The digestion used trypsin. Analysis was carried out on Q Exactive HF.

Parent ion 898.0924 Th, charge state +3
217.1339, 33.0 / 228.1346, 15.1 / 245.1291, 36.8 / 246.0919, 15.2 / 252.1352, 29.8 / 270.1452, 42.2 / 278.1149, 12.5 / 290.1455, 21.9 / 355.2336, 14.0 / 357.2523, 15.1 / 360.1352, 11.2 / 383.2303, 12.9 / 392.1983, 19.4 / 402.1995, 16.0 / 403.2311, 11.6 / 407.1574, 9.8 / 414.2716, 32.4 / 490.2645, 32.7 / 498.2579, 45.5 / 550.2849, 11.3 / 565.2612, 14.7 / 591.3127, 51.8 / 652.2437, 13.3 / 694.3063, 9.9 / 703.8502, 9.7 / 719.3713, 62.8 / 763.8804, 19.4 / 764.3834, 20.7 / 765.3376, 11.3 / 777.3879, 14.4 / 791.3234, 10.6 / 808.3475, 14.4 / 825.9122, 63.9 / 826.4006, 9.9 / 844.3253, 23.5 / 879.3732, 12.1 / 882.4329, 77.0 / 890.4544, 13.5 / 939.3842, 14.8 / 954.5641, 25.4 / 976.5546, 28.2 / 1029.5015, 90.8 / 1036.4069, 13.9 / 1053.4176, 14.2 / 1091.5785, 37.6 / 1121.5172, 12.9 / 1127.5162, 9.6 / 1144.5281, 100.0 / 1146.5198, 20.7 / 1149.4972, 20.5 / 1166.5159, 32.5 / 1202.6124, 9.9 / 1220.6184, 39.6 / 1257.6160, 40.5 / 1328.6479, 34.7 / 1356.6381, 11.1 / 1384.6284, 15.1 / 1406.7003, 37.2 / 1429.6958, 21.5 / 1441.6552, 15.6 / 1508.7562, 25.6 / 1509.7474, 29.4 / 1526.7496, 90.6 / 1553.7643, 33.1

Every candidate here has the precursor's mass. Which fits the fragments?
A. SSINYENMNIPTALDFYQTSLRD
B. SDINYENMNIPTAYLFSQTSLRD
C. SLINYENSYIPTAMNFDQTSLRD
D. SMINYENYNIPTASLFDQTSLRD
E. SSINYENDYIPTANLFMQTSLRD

Candidate A: SSINYENMNIPTALDFYQTSLRD. Count the b and y ions that match: 19 for A, 5 for B, 5 for C, 5 for D and 9 for E.

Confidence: confident, 99%
Peak labels: y9 at 1144.5281 | y8 at 1029.5015 | y13 at 1526.7496 | y7 at 882.4329 | y6 at 719.3713 | y5 at 591.3127 | int PTALD at 498.2579 | b3-H2O at 270.1452 | y10 at 1257.6160 | y11 at 1328.6479 | y4 at 490.2645 | b10 at 1166.5159 | y13-H2O M+1 at 1509.7474 | y13-H2O at 1508.7562 | y2 at 290.1455 | y12 at 1429.6958 | y13 2+ M+1 at 764.3834 | b10-NH3 at 1149.4972 | y13 2+ at 763.8804 | b4 at 402.1995 | int NM at 246.0919 | int IN at 228.1346 | b8 at 939.3842 | b5 at 565.2612 | b7 at 808.3475 | b9-NH3 at 1036.4069 | int IPTA at 383.2303 | int NY at 278.1149 | y3 at 403.2311 | int NMN at 360.1352 | b7-NH3 at 791.3234 | b6 at 694.3063 | int NYE at 407.1574